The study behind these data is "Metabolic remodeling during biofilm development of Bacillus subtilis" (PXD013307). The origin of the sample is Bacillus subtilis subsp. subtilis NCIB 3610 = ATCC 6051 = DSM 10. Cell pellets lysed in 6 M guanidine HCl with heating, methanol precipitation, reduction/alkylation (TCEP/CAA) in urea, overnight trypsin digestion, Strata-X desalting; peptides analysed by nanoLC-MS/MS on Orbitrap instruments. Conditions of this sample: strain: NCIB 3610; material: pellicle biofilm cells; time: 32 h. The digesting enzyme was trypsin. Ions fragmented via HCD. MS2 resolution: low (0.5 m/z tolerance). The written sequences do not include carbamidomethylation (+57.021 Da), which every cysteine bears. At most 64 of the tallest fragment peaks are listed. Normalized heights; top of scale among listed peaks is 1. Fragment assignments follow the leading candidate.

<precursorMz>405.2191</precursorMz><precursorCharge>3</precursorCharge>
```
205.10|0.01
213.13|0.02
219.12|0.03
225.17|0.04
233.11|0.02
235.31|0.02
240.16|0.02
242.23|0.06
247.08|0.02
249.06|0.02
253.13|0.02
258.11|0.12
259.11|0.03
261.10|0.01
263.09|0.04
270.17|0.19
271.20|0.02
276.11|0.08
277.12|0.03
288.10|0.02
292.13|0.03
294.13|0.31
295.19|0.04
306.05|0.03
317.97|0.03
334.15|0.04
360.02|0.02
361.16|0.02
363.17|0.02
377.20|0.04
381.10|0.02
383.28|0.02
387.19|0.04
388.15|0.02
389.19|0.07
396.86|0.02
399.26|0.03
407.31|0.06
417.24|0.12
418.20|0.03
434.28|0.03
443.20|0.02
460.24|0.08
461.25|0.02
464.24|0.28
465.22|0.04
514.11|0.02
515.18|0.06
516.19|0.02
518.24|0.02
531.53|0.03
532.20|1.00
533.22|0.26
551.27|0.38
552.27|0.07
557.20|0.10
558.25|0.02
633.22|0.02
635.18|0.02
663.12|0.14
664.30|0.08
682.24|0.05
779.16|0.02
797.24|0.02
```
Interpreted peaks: [(294.13, "y(2)"), (407.31, "y(3)"), (464.24, "y(4)"), (551.27, "y(5)"), (682.24, "y(6)"), (270.17, "b(2)"), (417.24, "b(3)"), (532.20, "b(4)"), (515.18, "b(4)-NH3"), (242.23, "a(2)"), (276.11, "y(5)++ or y(2)-H2O"), (418.20, "b(3) M+1"), (465.22, "y(4) M+1"), (516.19, "b(4)-NH3 M+1"), (533.22, "b(4) M+1"), (552.27, "y(5) M+1")]
Top hit: RLFDMSGLFK (high)
Modifications: none
Elemental formula: C56H88N14O14S
Monoisotopic mass: 1212.6325 Da
Precursor error: +2.4 ppm
Share of listed intensity explained: 66%
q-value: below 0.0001
Species: Bacillus subtilis
Residues the ladder does not order: R1-L2, F9-K10